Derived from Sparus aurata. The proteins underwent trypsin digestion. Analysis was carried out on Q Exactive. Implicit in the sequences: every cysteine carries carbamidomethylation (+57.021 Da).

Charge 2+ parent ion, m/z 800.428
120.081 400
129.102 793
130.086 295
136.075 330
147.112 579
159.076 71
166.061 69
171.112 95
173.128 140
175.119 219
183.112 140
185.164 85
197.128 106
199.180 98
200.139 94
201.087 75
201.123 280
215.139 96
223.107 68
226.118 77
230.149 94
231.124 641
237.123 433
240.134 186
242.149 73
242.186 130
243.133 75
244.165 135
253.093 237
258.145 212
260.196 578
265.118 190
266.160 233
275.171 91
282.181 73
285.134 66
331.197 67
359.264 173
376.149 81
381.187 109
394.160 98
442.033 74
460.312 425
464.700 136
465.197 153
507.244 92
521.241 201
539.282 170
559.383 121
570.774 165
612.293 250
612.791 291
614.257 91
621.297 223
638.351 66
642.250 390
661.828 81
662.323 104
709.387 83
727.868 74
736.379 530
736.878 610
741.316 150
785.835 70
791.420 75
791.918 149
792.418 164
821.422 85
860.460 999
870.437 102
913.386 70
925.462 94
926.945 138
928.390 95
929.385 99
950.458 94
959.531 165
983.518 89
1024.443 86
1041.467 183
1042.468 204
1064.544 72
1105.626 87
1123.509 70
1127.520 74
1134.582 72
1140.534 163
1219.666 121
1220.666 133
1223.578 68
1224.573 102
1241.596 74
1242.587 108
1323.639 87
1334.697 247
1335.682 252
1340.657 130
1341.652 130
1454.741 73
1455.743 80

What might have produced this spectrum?
KHDNGDNFLVTVLK (0.99)

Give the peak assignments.
129.102 (y1-H2O); 736.878 (y13++ M+1); 147.112 (y1); 260.196 (y2); 736.379 (y13++); 460.312 (y4); 120.081 (immonium F); 130.086 (y1-NH3); 612.791 (b11-H2O++ M+1); 612.293 (b11-H2O++); 1334.697 (y12); 266.160 (b2); 621.297 (b11++); 1042.468 (b9 M+1); 521.241 (b9++); 1041.467 (b9); 359.264 (y3); 570.774 (b10++); 792.418 (p-NH3++ M+1); 1140.534 (b10); 465.197 (b8++ M+1); 791.918 (p-NH3++); 464.700 (b8++); 1220.666 (y11 M+1); 1341.652 (b12 M+1); 242.186 (y2-H2O); 1340.657 (b12); 1219.666 (y11); 559.383 (y5); 381.187 (b3); 662.323 (b12-NH3++); 1224.573 (b11-NH3); 929.385 (b8 M+1); 928.390 (b8); 1323.639 (b12-NH3); 1105.626 (y10); 1024.443 (b9-NH3); 661.828 (b12-H2O++); 791.420 (p-H2O++); 727.868 (y13-NH3++); 1241.596 (b11); 1123.509 (b10-NH3); 1223.578 (b11-H2O)
Likely co-fragmented peptide: GSLLGCSIDITSASDSEAVTYQK [z=3] - 258.145 (b3); 275.171 (y2); 539.282 (y4); 638.351 (y5); 709.387 (y6); 925.462 (y8); 1127.520 (y10)